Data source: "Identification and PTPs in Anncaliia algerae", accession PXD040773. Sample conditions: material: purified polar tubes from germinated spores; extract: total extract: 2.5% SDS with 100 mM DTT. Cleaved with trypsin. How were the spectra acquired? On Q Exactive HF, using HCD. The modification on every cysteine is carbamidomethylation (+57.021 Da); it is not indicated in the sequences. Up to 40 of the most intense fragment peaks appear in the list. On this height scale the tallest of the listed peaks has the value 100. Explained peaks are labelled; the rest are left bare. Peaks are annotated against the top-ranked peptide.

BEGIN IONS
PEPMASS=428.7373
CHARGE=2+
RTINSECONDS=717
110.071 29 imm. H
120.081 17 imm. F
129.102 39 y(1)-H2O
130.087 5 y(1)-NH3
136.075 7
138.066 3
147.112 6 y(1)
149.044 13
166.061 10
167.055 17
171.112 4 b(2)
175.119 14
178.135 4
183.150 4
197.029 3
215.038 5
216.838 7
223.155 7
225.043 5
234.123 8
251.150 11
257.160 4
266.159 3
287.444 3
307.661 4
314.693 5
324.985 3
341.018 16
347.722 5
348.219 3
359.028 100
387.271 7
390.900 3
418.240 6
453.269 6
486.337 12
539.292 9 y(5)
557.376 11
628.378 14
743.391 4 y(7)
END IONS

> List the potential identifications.
IGFPTHGK
Confidence: 95%
Other contenders: none close